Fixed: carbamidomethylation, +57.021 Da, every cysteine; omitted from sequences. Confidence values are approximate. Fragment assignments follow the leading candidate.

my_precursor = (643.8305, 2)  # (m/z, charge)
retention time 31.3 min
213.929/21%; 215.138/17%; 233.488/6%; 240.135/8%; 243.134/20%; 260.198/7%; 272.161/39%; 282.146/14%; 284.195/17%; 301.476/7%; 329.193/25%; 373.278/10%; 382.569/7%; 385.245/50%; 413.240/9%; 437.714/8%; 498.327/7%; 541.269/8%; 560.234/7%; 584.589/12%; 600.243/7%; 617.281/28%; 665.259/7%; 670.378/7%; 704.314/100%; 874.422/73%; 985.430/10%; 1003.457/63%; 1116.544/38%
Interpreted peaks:
329.193  y3
617.281  y5
704.314  y6
874.422  y7
437.714  y7(2+)
1003.457  y8
1116.544  y9
284.195  b3
413.240  b4
670.378  b6
385.245  a4
215.138  int. IE-CO
243.134  int. IE
Putative peptide: GIIEK[Acetyl]SCQGPR - 99%
Modified residues: acetylation on K5 | Chemical formula: C53H91N17O18S | Calculated monoisotopic mass: 1285.6449 Da | Precursor mass error: +1.2 ppm | Bonds covered: 6 of 10 | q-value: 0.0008 | Protein's organism: Homo sapiens | Stretches of unproven order: G1-I2, C7-Q8, G9-R11

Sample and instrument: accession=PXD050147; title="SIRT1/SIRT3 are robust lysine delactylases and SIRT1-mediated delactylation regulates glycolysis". Derived from Homo sapiens. The sample: strain: HepG2; material: cells; health: hepatoblastoma; genotype: wild type; extract: lysine acetylation peptide enrichment (pan anti-Kac). Digestion was done with trypsin. Tandem mass spectra were obtained on Q Exactive HF by means of HCD fragmentation.